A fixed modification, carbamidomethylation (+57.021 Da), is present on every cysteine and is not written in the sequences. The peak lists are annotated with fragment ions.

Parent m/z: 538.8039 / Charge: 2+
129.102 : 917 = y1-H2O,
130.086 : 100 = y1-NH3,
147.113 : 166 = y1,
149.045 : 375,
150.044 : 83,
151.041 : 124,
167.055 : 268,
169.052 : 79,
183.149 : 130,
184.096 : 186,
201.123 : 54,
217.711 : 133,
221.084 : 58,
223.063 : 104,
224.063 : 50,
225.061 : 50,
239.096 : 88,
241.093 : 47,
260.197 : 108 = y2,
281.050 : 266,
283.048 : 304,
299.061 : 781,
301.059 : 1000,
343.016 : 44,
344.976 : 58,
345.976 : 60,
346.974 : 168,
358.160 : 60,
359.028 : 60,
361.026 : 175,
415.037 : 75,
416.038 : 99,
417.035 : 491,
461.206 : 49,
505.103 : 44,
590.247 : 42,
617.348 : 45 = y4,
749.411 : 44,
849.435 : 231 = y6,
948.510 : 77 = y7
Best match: KVTMK(succ)ELK 90%
Elemental formula: C47H85N11O15S; Mass error: -1.4 ppm; Cleavages seen: 5 of 7; Protein's organism: Mus musculus; Precursor neutral mass: 1075.593 Da; Residues whose order the peaks leave open: T3-M4, K5-E6

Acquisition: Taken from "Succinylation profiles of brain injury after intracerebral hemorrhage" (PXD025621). The material is from Mus musculus. Experimental condition: strain: C57BL/6; material: brain tissue; treatment: sham (saline injection); time: 3 days after surgery; extract: succinyllysine-enriched peptides. Protein cleavage by trypsin. The mass spectrometer used was Q Exactive HF, with HCD as the fragmentation method.